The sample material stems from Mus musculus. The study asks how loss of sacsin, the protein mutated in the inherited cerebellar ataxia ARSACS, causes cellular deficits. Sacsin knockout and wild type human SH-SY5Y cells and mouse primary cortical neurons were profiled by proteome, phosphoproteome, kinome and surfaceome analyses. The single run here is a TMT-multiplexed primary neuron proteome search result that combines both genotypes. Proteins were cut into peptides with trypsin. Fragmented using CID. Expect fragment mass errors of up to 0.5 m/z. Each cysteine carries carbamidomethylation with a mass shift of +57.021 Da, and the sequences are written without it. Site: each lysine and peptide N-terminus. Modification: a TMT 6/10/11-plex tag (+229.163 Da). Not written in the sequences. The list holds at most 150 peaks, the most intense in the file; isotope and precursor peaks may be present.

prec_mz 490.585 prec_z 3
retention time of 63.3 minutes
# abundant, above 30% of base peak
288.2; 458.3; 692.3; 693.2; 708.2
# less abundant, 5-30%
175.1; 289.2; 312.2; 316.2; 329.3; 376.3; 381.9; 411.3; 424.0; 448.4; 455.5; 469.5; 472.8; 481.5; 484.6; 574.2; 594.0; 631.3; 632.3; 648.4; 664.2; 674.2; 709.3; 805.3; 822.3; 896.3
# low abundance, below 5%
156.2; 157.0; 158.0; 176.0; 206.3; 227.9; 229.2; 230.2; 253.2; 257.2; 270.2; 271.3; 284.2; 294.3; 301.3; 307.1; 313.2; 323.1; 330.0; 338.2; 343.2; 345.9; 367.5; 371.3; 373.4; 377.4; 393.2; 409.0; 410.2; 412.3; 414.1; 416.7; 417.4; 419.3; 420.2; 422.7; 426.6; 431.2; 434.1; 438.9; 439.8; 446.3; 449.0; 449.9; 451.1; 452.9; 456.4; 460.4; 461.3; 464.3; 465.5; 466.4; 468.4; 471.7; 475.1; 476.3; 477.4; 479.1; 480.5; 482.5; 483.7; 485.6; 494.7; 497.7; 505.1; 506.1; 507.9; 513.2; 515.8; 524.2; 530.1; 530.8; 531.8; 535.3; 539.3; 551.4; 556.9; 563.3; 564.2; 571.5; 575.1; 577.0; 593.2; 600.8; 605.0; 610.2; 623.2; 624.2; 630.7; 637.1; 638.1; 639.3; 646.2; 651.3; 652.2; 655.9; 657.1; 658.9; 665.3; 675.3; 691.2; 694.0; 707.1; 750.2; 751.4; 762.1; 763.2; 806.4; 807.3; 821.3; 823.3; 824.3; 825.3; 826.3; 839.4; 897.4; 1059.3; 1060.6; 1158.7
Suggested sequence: YLSDMGYVHR (firm, 98%)
PTMs: only the fixed ones
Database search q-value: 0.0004
Observed mass: 1468.733 Da
Stretches of unproven order: Y1-D4
Fragment assignments: 708.2 -> b4, 381.9 -> y6++, 631.3 -> y5, 484.6 -> p-H2O+++, 411.3 -> y3, 175.1 -> y1, 709.3 -> b4 iso1, 574.2 -> y4, 316.2 -> y5++, 312.2 -> y2, 648.4 -> b9++, 632.3 -> y5 iso1, 839.4 -> b5, 158.0 -> y1-NH3, 412.3 -> y3 iso1, 575.1 -> y4 iso1